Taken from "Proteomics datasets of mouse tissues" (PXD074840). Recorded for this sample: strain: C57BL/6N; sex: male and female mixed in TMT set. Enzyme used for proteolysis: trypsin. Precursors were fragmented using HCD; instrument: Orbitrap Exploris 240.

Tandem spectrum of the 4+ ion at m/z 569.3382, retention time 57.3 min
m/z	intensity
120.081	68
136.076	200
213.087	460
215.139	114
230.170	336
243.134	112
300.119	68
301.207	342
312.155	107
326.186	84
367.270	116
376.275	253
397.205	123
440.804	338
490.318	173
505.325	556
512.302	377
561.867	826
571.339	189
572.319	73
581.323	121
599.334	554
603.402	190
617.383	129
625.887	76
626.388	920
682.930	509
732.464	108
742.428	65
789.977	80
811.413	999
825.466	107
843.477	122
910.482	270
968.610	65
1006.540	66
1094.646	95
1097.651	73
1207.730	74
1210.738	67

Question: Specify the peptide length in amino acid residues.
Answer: Length: 14 residues.

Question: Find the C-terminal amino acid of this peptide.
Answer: K, that is, lysine.

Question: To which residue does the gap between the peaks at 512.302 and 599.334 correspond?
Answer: The interval measures 87.032 and matches serine (S), residue mass 87.032.

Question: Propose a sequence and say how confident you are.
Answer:
1. [TMT6plex]-APNSPDVLEIEFK[TMT6plex]K[TMT6plex]: almost certain

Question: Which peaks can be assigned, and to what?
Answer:
  120.08 imm(F)
  213.09 internal PD
  215.14 internal LE-CO
  230.17 tag ion
  243.13 internal LE
  300.12 internal SPD
  301.21 b1+
  312.16 internal PDV
  367.27 y2++
  376.28 y1+
  440.80 y3++
  505.33 y4++
  512.30 b3+
  561.87 y5++
  571.34 a4+
  581.32 b4-H2O+
  599.33 b4+
  617.38 y6-H2O++
  626.39 y6++
  682.93 y7++
  732.46 y8++
  789.98 y9++
  811.41 b6+
  910.48 b7+
  1006.54 b8-NH3+

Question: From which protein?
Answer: Argininosuccinate synthase (Ass1, P16460), residues 216 to 229.